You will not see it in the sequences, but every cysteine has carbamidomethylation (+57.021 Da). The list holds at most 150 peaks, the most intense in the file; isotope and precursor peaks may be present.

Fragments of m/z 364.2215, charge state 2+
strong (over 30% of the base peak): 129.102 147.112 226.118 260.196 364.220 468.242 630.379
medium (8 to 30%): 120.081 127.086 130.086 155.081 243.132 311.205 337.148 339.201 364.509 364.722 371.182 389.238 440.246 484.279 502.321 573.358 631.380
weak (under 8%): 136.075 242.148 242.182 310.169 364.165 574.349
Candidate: PGAIEIK
P(correct): 99%
Modified residues: none
Formula: C33H58N8O10
Precursor mass error: +1.2 ppm
Intensity explained: 85%
Cleavages seen: 6 of 6
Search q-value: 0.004
Cleavage: one end was not made by the enzyme
Order not fixed by the main ion series: none
Marked peaks: 630.38: y6, 364.22: precursor^2, 260.20: y2, 147.11: y1, 129.10: y1-H2O, 468.24: b5, 226.12: b3, 130.09: y1-NH3, 631.38: y6+i, 364.72: precursor^2+i, 155.08: b2, 311.21: a4, 573.36: y5, 339.20: b4, 243.13: int(IE), 127.09: a2, 502.32: y4, 440.25: a5, 389.24: y3, 242.15: int(GAI)

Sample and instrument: Organism(s): Caenorhabditis elegans. Conditions of this sample: material: embryos; treatment: heat stress (26 °C); extract: GFP-Trap immunoprecipitation. Protein digestion was performed with trypsin. Acquisition: HCD on Orbitrap Exploris 480.